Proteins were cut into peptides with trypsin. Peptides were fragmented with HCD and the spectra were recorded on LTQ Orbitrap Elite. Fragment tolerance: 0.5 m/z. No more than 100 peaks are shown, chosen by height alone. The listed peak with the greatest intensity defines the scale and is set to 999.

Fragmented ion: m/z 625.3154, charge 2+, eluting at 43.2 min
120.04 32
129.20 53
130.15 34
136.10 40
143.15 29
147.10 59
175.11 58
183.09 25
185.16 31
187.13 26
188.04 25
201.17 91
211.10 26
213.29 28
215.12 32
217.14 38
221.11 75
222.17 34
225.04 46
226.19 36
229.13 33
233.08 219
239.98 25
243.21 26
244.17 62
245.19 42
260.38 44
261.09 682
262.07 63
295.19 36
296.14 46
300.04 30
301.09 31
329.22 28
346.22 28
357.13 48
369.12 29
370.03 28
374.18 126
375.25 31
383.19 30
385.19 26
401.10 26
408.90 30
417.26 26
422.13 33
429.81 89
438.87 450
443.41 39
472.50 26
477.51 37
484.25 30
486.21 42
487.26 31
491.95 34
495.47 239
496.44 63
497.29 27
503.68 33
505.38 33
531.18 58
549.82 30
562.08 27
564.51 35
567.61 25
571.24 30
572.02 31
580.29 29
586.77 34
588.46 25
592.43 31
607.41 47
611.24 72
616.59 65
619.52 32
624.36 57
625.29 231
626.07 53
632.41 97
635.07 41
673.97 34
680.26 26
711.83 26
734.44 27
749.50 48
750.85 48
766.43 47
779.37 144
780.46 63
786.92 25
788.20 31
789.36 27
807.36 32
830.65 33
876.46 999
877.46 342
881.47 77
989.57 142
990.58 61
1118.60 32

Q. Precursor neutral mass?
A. The neutral mass is 1248.616 Da, from (m/z − 1.00728) × 2.

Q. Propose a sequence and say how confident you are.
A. MELPFTNIER
Confidence: secure, 99%

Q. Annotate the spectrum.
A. [(120.04, "imm F"), (175.11, "y1"), (233.08, "a2"), (261.09, "b2"), (346.22, "a3"), (374.18, "b3"), (375.25, "b3 isotope"), (417.26, "y3"), (429.81, "y7-H2O++"), (438.87, "y7++"), (495.47, "y8++"), (632.41, "y5"), (779.37, "y6"), (780.46, "y6 isotope"), (876.46, "y7"), (877.46, "y7 isotope"), (989.57, "y8"), (990.58, "y8 isotope"), (1118.60, "y9")]